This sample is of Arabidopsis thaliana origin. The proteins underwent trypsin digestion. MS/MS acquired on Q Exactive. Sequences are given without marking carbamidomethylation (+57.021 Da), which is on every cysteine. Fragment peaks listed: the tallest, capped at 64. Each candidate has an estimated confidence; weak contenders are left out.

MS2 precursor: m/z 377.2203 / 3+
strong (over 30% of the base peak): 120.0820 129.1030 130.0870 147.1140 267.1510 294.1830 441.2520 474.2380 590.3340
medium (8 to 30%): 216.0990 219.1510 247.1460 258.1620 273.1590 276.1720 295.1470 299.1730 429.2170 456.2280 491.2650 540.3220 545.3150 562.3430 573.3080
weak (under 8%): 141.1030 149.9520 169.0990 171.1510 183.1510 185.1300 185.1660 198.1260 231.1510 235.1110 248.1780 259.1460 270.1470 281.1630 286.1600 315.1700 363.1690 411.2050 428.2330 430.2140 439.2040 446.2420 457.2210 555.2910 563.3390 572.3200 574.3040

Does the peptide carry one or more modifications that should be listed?
No modifications to list.

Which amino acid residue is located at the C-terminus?
K (lysine).

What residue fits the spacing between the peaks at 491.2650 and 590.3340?
The gap comes to 99.0690. The residue that fits is valine (V), residue mass 99.0684.

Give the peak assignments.
- 147.1140: y1+ +K
- 294.1830: y2+ +F
- 441.2520: y3+ +F
- 540.3220: y4+ +V
- 276.1720: b2+ +KF
- 491.2650: b4+ +TN
- 590.3340: b5+ +V
- 129.1030: y1-H2O+
- 130.0870: y1-NH3+
- 258.1620: b2-H2O+
- 259.1460: b2-NH3+
- 474.2380: b4-NH3+
- 572.3200: b5-H2O+
- 573.3080: b5-NH3+
- 248.1780: a2+
- 562.3430: a5+
- 216.0990: int. TN
- 219.1510: int. VF-CO
- 247.1460: int. VF
- 267.1510: int. FF-CO
- 295.1470: int. FF
- 315.1700: int. TNV
- 363.1690: int. FTN
- 120.0820: F immonium

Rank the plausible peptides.
1) KFTNVVFFK (almost certain, 99%)

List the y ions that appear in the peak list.
y1, y2, y3 and y4.